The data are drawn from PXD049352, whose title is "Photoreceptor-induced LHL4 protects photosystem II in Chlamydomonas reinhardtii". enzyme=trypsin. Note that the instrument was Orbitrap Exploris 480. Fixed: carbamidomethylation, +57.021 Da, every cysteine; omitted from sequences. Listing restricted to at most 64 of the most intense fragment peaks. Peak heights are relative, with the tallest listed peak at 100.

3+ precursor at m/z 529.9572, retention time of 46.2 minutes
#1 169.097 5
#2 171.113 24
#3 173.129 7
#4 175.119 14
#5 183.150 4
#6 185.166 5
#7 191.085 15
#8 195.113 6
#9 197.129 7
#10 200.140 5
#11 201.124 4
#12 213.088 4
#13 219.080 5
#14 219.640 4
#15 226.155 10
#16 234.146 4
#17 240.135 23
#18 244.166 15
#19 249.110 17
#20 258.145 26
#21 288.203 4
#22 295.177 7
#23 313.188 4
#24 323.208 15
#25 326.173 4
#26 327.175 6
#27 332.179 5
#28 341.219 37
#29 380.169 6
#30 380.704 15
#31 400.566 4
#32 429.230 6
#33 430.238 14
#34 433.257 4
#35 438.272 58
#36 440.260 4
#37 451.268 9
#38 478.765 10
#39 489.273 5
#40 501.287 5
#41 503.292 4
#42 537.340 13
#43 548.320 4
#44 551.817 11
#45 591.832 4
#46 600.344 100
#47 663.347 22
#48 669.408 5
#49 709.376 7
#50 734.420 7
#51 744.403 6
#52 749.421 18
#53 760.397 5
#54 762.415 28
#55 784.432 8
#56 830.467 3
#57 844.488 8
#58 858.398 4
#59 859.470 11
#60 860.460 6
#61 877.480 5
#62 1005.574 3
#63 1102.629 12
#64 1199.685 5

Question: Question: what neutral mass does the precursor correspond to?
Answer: It is 1586.850 Da, since (m/z − 1.00728) × 3 gives that value.

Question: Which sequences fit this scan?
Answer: GISMPPKQPDVPPPK (prob. 0.99)

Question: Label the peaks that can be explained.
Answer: 600.344 is y11++, 438.272 is y4+, 341.219 is y3+, 258.145 is b3+, 171.113 is b2+, 240.135 is b3-H2O+, 663.347 is int PPKQPD, 749.421 is y7+, 244.166 is y2+, 191.085 is int SM-CO, 323.208 is y3-H2O+, 430.238 is y8-H2O++, 537.340 is y5+, 1102.629 is y10+, 551.817 is y10++, 859.470 is y8-H2O+, 226.155 is y2-H2O+, 451.268 is int PPKQ, 197.129 is int VP, 709.376 is y13++, 173.129 is int IS-CO, 860.460 is y8-NH3+, 195.113 is int PP, 877.480 is y8+, 219.080 is int SM, 1199.685 is y11+, 591.832 is y11-NH3++, 201.124 is int IS, 213.088 is int PD, 503.292 is y9++, 219.640 is y4++, 548.320 is int PPKQP, 1005.574 is y9+

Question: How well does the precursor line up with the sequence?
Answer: By calculation the m/z is 529.9570, which means an error of +0.5 ppm.

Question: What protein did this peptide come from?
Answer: Lhc-like protein Lhl2 (Lhl2, Q5W9T3), residues 45 to 59.

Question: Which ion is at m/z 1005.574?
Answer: m/z 1005.574, ion y9+, the last 9 residues (KQPDVPPPK), charge 1+.

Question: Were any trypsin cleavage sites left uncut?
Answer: Cleavage did not occur after K7; the total is 1.